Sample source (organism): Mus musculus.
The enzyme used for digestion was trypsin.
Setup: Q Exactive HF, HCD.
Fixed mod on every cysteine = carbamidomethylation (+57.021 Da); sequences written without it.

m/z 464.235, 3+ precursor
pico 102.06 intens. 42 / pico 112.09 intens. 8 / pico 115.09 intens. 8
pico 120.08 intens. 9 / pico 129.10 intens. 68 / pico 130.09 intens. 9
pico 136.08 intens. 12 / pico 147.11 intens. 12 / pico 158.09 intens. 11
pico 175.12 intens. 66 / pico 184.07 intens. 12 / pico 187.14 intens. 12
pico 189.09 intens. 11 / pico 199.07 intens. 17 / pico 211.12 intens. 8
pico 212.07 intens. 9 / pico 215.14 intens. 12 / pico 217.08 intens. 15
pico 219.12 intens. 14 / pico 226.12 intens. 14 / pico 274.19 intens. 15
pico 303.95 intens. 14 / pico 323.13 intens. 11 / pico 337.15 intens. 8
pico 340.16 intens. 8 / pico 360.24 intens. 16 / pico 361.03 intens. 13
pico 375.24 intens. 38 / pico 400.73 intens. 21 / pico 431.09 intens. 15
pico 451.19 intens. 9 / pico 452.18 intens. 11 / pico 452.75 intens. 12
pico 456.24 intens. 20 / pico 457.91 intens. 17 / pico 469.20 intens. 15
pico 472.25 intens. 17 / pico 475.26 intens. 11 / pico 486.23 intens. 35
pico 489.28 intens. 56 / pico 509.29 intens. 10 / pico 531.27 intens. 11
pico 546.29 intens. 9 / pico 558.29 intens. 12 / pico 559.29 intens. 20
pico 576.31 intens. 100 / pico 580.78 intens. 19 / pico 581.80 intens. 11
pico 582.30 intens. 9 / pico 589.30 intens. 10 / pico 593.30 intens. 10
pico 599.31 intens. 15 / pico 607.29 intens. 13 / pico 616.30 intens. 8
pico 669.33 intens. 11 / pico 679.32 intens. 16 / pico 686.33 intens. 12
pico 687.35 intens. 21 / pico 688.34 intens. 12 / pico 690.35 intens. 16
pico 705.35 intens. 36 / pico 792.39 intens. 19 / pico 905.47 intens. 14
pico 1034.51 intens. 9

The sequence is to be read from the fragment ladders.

The precursor at m/z 464.235 with charge 3+ has a neutral mass of 1389.683 Da.

In the y series, reading runs from the C-terminus and begins at water plus a proton (19.018):
y1 175.12: +156.10 = R
y2 274.19: +99.07 = V
y3 375.24: +101.05 = T
y4 489.28: +114.04 = N
y5 576.31: +87.03 = S
y6 705.35: +129.04 = E
y7 792.39: +87.04 = S
y8 905.47: +113.08 = L/I
y9 1034.51: +129.04 = E
Step from the final y ion to the whole peptide (MH+): 356.18 = residues not identified by this step

b series from the N-terminal end, starting value H+ (1.007):
b? 486.23: +485.22 = residues not identified by this step
b? 599.31: +113.08 = L/I

Together the steps give [356.18]ELSESNTVR, with each open stretch written as its mass. Leu and Ile weigh the same, so both are written L.

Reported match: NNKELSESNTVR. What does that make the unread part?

Gap 356.18 -> NNK (356.181)
Total: 1389.685 Da calculated, 1389.683 Da from the precursor.

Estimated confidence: near certain
Annotation: E immonium at 102.06, R-NH3 immonium at 112.09, y1-NH3+ at 158.09, y1+ at 175.12, internal SE-CO at 189.09, internal SE-H2O at 199.07, b2-NH3+ at 212.07, internal SE at 217.08, y2+ at 274.19, b3-NH3+ at 340.16, y3+ at 375.24, b4-NH3+ at 469.20, y4-NH3+ at 472.25, b4+ at 486.23, y4+ at 489.28, y5-H2O+ at 558.29, y5-NH3+ at 559.29, y5+ at 576.31, y10++ at 581.80, b5+ at 599.31, y6-H2O+ at 687.35, y6+ at 705.35, y7+ at 792.39, y8+ at 905.47, y9+ at 1034.51